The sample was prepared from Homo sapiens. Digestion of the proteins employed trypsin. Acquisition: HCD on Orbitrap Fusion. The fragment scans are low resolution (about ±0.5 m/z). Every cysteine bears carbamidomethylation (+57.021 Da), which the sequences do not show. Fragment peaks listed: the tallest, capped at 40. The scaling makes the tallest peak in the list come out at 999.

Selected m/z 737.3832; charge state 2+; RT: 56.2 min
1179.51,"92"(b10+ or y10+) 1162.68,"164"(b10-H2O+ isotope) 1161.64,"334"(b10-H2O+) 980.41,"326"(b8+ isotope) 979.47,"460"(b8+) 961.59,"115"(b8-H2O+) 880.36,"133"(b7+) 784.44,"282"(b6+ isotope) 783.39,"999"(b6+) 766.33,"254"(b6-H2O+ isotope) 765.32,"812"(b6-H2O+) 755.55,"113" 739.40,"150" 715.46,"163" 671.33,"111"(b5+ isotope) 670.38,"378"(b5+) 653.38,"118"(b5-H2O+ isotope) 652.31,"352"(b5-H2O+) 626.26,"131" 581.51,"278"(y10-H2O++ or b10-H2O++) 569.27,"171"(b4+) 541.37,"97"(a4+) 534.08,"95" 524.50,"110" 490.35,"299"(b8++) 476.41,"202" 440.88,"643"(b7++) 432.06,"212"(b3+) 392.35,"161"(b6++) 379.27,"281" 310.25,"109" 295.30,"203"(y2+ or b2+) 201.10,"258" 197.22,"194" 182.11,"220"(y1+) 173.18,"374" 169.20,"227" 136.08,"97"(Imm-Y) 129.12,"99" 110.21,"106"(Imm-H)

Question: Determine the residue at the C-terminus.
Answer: Tyrosine, i.e. Y.

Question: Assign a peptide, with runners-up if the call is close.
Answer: MYHHTIPVISLY
Confidence in the match: 0.99
Runners-up: none

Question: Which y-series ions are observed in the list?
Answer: y1.

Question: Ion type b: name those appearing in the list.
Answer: b3, b4, b5, b6, b7 and b8.